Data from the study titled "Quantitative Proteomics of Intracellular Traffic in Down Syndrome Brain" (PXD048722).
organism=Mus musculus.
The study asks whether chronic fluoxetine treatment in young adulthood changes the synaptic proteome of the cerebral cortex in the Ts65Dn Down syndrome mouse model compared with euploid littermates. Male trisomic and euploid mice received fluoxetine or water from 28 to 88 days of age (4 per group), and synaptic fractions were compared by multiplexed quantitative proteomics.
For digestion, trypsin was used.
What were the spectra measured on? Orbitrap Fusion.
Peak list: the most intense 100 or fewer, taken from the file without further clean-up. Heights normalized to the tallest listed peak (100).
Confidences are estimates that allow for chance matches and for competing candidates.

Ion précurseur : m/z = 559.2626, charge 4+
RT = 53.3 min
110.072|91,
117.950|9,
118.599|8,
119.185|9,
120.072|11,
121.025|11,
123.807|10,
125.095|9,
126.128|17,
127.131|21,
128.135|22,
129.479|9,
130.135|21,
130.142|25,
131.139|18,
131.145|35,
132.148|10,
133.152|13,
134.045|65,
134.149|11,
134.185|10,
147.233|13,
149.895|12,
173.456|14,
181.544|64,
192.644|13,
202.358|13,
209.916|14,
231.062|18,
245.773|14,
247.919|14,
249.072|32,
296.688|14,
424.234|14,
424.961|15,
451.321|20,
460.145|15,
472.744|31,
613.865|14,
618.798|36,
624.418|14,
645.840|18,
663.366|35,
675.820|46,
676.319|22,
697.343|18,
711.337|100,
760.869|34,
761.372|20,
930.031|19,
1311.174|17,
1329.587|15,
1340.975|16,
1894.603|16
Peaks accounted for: y2+ +DD = 249.072, b2+ +DD = 231.062, b3+ +K(+304.21) = 663.366, b6++ +HGS = 472.744, b8++ +YE = 618.798, b9++ +N = 675.820, b10++ +A = 711.337, b11++ +V = 760.869, immonium H = 110.072, tag reporter = 126.128, tag reporter = 127.131, tag reporter = 128.135, tag reporter = 130.135, tag reporter = 130.142, tag reporter = 131.139, tag reporter = 131.145, tag reporter = 132.148, tag reporter = 133.152, tag reporter = 134.149, b9++ iso1 = 676.319, b11++ iso1 = 761.372
Peptide: DDK(+304.21)HGSYENAVHSGALDD (0.90)
Modified residues: a TMTpro tag on K3
Theoretical neutral mass: 2233.0208 Da
Intensity explained: 55%
Bond coverage: 8 of 17
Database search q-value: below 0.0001
Species: Mus musculus
Measured neutral mass: 2233.021 Da
Residues the ladder does not order: H4-S6, Y7-E8, H12-L16